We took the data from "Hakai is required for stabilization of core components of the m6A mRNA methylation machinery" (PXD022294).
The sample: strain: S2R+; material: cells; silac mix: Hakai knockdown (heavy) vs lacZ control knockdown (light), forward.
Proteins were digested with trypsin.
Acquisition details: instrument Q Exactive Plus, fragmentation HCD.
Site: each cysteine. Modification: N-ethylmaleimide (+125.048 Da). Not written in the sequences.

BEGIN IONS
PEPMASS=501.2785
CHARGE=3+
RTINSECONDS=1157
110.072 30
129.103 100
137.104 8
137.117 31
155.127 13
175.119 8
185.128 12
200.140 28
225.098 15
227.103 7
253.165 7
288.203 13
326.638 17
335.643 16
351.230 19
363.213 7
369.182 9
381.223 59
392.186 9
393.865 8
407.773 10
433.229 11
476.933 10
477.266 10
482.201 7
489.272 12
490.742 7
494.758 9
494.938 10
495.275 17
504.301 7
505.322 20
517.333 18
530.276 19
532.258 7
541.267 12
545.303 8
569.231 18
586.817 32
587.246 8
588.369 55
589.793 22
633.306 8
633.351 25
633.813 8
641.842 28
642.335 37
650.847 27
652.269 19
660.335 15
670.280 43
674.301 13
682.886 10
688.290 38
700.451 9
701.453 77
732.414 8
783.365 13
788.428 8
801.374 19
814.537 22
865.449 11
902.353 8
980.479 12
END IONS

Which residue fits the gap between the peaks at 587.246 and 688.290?
Gap of 101.044 observed, consistent with residue mass 101.048 for threonine (T).

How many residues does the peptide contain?
14 residues in total.

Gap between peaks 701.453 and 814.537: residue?
The gap amounts to 113.084; the matching residue is leucine or isoleucine (L/I) at residue mass 113.084.

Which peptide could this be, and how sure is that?
HSSTSSTIIAK(+8.01)PEK(+8.01) 0.99

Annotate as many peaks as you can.
155.127 is y1; 381.223 is y3; 517.333 is y4; 588.369 is y5; 701.453 is y6; 351.230 is y6^2; 814.537 is y7; 407.773 is y7^2; 682.886 is y13^2; 225.098 is b2; 587.246 is b6; 688.290 is b7; 801.374 is b8; 137.117 is y1-H2O; 363.213 is y3-H2O; 482.201 is b5-H2O; 569.231 is b6-H2O; 670.280 is b7-H2O; 335.643 is b7-H2O^2; 783.365 is b8-H2O; 392.186 is b8-H2O^2; 495.275 is parent-H2O^3; 185.128 is IA internal; 227.103 is PE internal; 110.072 is imm. H

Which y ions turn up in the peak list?
y1, y3, y4, y5, y6, y7 and y13.

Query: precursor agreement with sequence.
The computed m/z is 501.2779; the error is therefore +1.2 ppm.